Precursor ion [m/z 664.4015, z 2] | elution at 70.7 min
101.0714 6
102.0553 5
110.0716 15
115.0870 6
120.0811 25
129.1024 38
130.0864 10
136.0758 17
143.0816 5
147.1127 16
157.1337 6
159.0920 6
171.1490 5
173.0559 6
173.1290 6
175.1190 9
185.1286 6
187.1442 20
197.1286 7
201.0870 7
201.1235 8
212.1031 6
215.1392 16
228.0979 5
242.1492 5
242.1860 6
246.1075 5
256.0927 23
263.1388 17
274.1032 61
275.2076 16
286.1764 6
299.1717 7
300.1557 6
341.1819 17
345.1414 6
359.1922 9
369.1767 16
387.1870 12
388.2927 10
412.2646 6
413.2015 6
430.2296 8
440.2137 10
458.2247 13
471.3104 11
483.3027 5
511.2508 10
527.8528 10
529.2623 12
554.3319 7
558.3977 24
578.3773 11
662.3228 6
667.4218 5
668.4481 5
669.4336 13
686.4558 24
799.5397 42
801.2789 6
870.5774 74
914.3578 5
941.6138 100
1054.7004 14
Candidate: GDTLAAIQGLLKK
Match confidence: 0.99
Lower-ranked matches: none
Modified residues: none | Monoisotopic mass: 1326.7871 Da | Error: +1.0 ppm | Protein's organism: Homo sapiens
Peak annotations:
101.0714 6 immonium Q
102.0553 5 ?
110.0716 15 ?
115.0870 6 int(AA-28)
120.0811 25 ?
129.1024 38 y1-18
130.0864 10 y1-17
136.0758 17 ?
143.0816 5 int(AA)
147.1127 16 y1
157.1337 6 int(LA-28)
159.0920 6 ?
171.1490 5 ?
173.0559 6 b2
173.1290 6 ?
175.1190 9 ?
185.1286 6 int(LA)
187.1442 20 int(TL-28)
197.1286 7 int(TL-18)
201.0870 7 ?
201.1235 8 ?
212.1031 6 ?
215.1392 16 int(TL)
228.0979 5 ?
242.1492 5 int(IQ)
242.1860 6 int(LK)
246.1075 5 a3
256.0927 23 b3-18
263.1388 17 ?
274.1032 61 b3
275.2076 16 y2
286.1764 6 int(TLA)
299.1717 7 int(IQG)
300.1557 6 ?
341.1819 17 ?
345.1414 6 ?
359.1922 9 a4
369.1767 16 b4-18
387.1870 12 b4
388.2927 10 y3
412.2646 6 ?
413.2015 6 ?
430.2296 8 a5
440.2137 10 b5-18
458.2247 13 b5
471.3104 11 y9^2+
483.3027 5 ?
511.2508 10 b6-18
527.8528 10 y10^2+
529.2623 12 b6
554.3319 7 ?
558.3977 24 y5
578.3773 11 y11^2+
662.3228 6 ?
667.4218 5 ?
668.4481 5 ?
669.4336 13 y6-17
686.4558 24 y6
799.5397 42 y7
801.2789 6 ?
870.5774 74 y8
914.3578 5 ?
941.6138 100 y9
1054.7004 14 y10

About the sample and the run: Source species: Homo sapiens. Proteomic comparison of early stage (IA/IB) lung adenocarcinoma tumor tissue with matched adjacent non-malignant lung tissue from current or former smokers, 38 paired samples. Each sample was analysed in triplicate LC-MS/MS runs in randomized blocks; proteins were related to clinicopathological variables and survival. Conditions of this sample: material: lung tissue; clinical group: adjacent non-malignant lung tissue; method: nanoLC-MS/MS, Q Exactive Plus, data-dependent, label-free. The fragmentation method was HCD.